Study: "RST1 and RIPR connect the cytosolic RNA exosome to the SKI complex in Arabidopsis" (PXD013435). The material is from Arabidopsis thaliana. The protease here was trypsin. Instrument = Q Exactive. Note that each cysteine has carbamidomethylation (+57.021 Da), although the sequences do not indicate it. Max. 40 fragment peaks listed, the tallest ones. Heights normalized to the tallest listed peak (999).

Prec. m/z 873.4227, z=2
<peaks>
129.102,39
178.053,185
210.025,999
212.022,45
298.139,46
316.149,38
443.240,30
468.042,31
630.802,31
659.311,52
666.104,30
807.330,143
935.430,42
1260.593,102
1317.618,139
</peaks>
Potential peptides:
1. DSLLGPDIKPDDSMSR (prob. 90%)
Calculated monoisotopic mass: 1744.8302 Da
Precursor mass error: +0.4 ppm
Backbone bonds with an ion: 5 of 15
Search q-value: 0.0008
Order not shown by the fragments: D1-L3, P6-I8, P10-R16
Ions assigned: 298.14 -> b3-H2O, 316.15 -> b3, 630.80 -> y11^2, 659.31 -> y12^2, 807.33 -> y7, 935.43 -> y8, 1260.59 -> y11, 1317.62 -> y12